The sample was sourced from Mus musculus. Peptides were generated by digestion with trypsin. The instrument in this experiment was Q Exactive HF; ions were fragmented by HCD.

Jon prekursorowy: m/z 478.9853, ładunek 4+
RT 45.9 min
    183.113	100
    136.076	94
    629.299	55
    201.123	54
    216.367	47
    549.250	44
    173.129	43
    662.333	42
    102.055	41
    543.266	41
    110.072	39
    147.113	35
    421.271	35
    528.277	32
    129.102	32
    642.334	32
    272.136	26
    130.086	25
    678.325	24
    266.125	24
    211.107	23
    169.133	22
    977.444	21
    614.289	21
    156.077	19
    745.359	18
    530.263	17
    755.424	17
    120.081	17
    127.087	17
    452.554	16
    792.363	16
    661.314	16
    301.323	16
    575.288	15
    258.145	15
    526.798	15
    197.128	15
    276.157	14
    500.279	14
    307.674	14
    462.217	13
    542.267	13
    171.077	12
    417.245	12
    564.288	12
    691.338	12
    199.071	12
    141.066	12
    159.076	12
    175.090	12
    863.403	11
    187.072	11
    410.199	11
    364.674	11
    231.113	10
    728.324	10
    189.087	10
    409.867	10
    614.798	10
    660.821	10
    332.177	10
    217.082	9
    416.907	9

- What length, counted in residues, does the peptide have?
  The peptide has 17 residues.

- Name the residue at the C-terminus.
  It is histidine (H).

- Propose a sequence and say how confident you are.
  1. EVESIGAHLNAYSTREH: 99%

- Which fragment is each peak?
  m/z 156.077: y1
m/z 542.267: y4
m/z 629.299: y5
m/z 792.363: y6
m/z 863.403: y7
m/z 977.444: y8
m/z 409.867: y10+++
m/z 678.325: y12++
m/z 452.554: y12+++
m/z 211.107: b2-H2O
m/z 102.055: a1
m/z 201.123: a2
m/z 258.145: internal SIG
m/z 266.125: internal GAH
m/z 110.072: immonium H
m/z 136.076: immonium Y
m/z 410.199: y10+++ isotope

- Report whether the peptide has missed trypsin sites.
  1, C-terminal to R15.

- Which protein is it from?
  Cytochrome b-c1 complex subunit 1, mitochondrial (Uqcrc1, Q9CZ13), residues 112 to 128.

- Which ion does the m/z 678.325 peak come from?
  m/z 678.325 represents y12++, namely the last 12 residues (GAHLNAYSTREH), charge 2+.